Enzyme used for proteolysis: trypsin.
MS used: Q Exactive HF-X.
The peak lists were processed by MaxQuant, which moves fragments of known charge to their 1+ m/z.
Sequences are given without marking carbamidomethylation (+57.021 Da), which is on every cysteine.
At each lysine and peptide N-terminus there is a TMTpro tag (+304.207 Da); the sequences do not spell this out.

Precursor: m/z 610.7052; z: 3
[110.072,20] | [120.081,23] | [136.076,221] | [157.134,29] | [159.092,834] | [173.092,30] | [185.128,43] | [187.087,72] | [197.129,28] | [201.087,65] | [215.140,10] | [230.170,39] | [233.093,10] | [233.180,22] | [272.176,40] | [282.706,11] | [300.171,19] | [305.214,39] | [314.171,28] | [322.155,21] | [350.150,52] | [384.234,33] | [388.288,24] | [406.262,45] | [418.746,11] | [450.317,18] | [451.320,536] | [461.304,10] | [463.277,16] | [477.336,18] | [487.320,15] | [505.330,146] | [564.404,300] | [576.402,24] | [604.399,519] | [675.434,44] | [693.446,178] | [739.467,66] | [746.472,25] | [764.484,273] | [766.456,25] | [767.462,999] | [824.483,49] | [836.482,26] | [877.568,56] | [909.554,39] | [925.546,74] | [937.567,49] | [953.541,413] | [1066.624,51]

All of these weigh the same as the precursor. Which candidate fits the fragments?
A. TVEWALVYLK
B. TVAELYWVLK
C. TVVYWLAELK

C; TVVYWLAELK.

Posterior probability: 99%
Peaks accounted for:
- y1 +K, 451.320
- y2 +L, 564.404
- y2++, 282.706
- y3 +E, 693.446
- y4 +A, 764.484
- y5 +L, 877.568
- b1 +T, 406.262
- b2 +V, 505.330
- b3 +V, 604.399
- b4 +Y, 767.462
- b5 +W, 953.541
- b6 +L, 1066.624
- y3-H2O, 675.434
- y4-H2O, 746.472
- b2-H2O, 487.320
- a2, 477.336
- a3, 576.402
- a4, 739.467
- a5, 925.546
- internal LA-CO, 157.134
- internal AE-CO, 173.092
- internal LA, 185.128
- internal AE, 201.087
- internal WL-CO, 272.176
- internal WL, 300.171
- internal LAE, 314.171
- internal YW-CO, 322.155
- internal YW, 350.150
- Imm-Y, 136.076
- Imm-W, 159.092
- cleaved tag, 305.214